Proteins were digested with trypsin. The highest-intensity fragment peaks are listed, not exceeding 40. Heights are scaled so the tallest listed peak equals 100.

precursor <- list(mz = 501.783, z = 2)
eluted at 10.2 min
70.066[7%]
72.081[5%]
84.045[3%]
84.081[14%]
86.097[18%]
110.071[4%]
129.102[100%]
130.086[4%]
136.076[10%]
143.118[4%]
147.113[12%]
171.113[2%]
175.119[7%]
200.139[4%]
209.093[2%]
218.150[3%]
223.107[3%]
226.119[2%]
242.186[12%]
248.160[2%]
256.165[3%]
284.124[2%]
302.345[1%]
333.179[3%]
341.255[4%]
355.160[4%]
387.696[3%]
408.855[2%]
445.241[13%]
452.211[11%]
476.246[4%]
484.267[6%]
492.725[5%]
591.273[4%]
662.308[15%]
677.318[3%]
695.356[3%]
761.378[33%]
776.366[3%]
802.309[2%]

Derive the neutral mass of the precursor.
1001.551 Da [(m/z − 1.00728) × 2].

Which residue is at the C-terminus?
That is lysine (K).

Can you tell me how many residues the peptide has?
Its length is 10 residues.

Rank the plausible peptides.
LKVADNSGAK
ID confidence: near certain

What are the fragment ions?
129.102: y1-H2O
761.378: y8
86.097: immonium L/I
662.308: y7
84.081: immonium K-NH3
445.241: y9 2+
242.186: b2
147.113: y1
72.081: immonium V
341.255: b3
200.139: y2-H2O
591.273: y6
130.086: y1-NH3
476.246: y5
218.150: y2

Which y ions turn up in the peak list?
y1, y2, y5, y6, y7, y8 and y9.

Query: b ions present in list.
b2 and b3.

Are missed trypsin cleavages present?
1 skipped, after K2.